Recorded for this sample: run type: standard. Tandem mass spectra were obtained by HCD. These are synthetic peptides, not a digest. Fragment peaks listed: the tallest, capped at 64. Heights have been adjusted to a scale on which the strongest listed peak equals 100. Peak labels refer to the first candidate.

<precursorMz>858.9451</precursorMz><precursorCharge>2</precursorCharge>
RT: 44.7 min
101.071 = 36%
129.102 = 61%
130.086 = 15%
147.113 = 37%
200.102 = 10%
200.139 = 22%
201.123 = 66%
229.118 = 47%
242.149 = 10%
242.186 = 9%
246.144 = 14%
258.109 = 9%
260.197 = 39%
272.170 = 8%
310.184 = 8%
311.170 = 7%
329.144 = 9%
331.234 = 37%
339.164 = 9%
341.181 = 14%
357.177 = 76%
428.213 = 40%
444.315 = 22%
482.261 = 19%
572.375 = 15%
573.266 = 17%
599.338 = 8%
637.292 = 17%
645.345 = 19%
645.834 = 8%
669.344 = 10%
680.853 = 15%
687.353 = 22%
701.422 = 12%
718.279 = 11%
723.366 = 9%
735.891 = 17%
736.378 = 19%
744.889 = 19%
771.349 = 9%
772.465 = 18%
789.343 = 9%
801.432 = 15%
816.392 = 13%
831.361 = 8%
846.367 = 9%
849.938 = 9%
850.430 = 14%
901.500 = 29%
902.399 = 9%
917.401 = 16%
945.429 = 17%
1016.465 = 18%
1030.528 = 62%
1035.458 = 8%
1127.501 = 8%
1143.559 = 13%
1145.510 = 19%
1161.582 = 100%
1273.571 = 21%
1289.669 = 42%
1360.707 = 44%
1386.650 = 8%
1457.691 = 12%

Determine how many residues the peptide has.
15 residues long.

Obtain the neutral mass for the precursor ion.
Mass (neutral) 1715.876 Da, computed as (m/z − 1.00728) × 2.

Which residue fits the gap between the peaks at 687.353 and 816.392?
The gap amounts to 129.039; the matching residue is glutamate (E) at residue mass 129.043.

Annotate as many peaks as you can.
y1 +K = 147.113 | y2 +L = 260.197 | y3 +A = 331.234 | y4 +L = 444.315 | y5 +Q = 572.375 | y6 +E = 701.422 | y7 +A = 772.465 | y8 +E = 901.500 | y9 +E = 1030.528 | y10 +M = 1161.582 | y11 +K = 1289.669 | y11^2 = 645.345 | y12 +A = 1360.707 | y12^2 = 680.853 | y13^2 +Q = 744.889 | y14^2 +L = 801.432 | b2 +DL = 229.118 | b3 +Q = 357.177 | b4 +A = 428.213 | b6 +KM = 687.353 | b7 +E = 816.392 | b8 +E = 945.429 | b9 +A = 1016.465 | b10 +E = 1145.510 | b10^2 = 573.266 | b11 +Q = 1273.571 | b11^2 = 637.292 | b12 +L = 1386.650 | b13 +A = 1457.691 | y1-H2O = 129.102 | y1-NH3 = 130.086 | y2-H2O = 242.186 | y10-H2O = 1143.559 | y13-H2O^2 = 735.891 | y13-NH3^2 = 736.378 | b3-H2O = 339.164 | b6-H2O = 669.344 | b10-H2O = 1127.501 | a2 = 201.123 | parent-H2O^2 = 849.938 | parent-NH3^2 = 850.430 | internal-QA = 200.102 | internal-AK = 200.139 | internal-LQ = 242.149 | internal-EQ = 258.109 | internal-AEQ = 329.144 | imm Q = 101.071

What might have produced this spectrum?
- DLQAKMEEAEQLALK (secure)

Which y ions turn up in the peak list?
y1, y2, y3, y4, y5, y6, y7, y8, y9, y10, y11, y12, y13 and y14.

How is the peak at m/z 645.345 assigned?
m/z 645.345 is identified as y11^2, representing the last 11 residues (KMEEAEQLALK), charge 2+.

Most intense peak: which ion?
At m/z 1161.582: y10, corresponding to the last 10 residues (MEEAEQLALK), charge 1+.

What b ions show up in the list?
b2, b3, b4, b6, b7, b8, b9, b10, b11, b12 and b13.